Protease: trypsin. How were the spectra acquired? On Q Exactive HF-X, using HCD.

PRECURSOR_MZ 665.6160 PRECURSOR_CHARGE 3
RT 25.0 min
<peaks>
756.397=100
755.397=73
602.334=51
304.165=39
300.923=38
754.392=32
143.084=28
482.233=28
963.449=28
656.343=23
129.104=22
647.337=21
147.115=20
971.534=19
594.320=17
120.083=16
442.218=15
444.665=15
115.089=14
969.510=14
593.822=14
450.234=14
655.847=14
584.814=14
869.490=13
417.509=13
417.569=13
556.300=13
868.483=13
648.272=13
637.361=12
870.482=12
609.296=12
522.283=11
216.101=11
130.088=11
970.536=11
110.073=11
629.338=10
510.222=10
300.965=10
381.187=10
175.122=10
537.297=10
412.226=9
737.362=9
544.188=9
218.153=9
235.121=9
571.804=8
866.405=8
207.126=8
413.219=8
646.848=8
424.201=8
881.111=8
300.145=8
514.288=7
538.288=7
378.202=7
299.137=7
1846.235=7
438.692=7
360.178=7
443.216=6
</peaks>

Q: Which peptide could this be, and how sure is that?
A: HSDGM[Oxidation]QDTGSPEQVESM[Oxidation]K
Estimated probability: 99%
Not ruled out: none found

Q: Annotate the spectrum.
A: 110.073 is H immonium; 129.104 is y1-H2O; 130.088 is y1-NH3; 147.115 is y1; 360.178 is y6-H2O 2+; 381.187 is y3; 444.665 is b8 2+; 450.234 is y8-CH4SO 2+; 482.233 is y8 2+; 510.222 is y4; 544.188 is b5; 609.296 is y5; 737.362 is y6; 866.405 is y7; 963.449 is y8

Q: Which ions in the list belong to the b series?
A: b5 and b8.

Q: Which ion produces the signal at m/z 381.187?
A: That's y3 at m/z 381.187, in other words the last 3 residues (SMK), charge 1+.

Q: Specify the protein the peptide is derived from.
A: Xaa-Pro dipeptidyl-peptidase (KII88_07125, A0AB35G0V8, Leuconostoc gelidum), residues 307 to 324 (shared; other genes: 2).

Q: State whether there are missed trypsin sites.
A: The peptide contains none.